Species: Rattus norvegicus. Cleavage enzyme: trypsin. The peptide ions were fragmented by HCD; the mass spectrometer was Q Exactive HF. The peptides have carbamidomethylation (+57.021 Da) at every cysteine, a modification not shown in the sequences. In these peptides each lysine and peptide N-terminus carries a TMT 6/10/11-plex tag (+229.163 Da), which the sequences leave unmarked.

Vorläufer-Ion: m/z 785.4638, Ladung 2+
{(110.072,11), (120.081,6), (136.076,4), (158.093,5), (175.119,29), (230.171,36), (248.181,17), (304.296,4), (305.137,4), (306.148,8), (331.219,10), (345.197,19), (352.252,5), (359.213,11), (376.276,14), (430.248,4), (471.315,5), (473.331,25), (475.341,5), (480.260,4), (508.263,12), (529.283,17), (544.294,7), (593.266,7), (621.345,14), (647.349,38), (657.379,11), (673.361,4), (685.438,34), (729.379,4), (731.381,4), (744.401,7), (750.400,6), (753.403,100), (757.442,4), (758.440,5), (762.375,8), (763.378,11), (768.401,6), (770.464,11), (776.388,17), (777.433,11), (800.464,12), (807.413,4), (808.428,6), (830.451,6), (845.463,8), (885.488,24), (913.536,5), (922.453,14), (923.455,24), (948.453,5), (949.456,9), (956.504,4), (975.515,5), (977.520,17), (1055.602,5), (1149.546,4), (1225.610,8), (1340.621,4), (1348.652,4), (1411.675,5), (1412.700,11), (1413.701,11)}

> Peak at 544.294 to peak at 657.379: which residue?
Here the gap is 113.085, a match for leucine or isoleucine (L/I) with its residue mass of 113.084.

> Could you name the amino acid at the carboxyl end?
The residue is arginine (R).

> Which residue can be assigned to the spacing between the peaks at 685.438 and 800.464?
A gap of 115.026 fits asparagine (N) with deamidation, residue mass 115.027.

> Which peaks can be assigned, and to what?
y1 = 175.119 | y6 = 685.438 | y7 = 800.464 | b1 = 359.213 | b2 = 430.248 | b3 = 544.294 | b4 = 657.379 | b5 = 770.464 | b6 = 885.488 | b8 = 1055.602 | y1-NH3 = 158.093 | a1 = 331.219 | cleaved tag = 230.171

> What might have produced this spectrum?
EANLLN[+0.9840]AVIVQR (confident)

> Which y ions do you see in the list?
y1, y6 and y7.

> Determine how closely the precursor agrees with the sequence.
theoretical_mz=785.4617; error=+2.6 ppm.

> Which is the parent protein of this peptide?
NSFL1 cofactor p47 (Nsfl1c, O35987), residues 357 to 368.

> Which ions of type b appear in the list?
b1, b2, b3, b4, b5, b6 and b8.